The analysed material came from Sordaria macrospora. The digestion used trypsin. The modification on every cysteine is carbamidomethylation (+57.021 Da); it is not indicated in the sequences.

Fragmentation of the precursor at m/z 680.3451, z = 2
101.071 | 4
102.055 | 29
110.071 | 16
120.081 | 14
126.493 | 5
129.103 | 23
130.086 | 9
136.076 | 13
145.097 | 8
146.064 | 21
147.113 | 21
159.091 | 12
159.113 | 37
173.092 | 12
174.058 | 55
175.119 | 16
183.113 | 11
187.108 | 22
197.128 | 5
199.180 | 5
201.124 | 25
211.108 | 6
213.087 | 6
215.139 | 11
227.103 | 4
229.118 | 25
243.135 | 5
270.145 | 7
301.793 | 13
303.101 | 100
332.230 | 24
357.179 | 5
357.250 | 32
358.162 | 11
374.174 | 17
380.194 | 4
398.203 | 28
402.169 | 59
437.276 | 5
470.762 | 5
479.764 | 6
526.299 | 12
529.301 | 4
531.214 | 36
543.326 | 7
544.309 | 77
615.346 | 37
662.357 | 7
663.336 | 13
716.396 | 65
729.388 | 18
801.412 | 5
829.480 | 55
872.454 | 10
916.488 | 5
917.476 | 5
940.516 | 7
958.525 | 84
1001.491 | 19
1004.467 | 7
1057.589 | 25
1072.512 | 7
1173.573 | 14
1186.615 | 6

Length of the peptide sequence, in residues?
12 residues in total.

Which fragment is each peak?
147.113 is y1 +K, 357.250 is y3 +PL, 543.326 is y4 +W, 801.412 is y6 +EE, 872.454 is y7 +A, 1001.491 is y8 +E, 1072.512 is y9 +A, 1173.573 is y10 +T, 187.108 is b2 +SV, 129.103 is y1-18, 130.086 is y1-17, 526.299 is y4-17, 270.145 is b3-18, 159.113 is a2, 102.055 is E immonium, 159.091 is W immonium

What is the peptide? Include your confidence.
SVTAEAEEWPLK
How sure: confident

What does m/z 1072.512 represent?
For m/z 1072.512, the assignment is y9: the last 9 residues (AEAEEWPLK), charge 1+.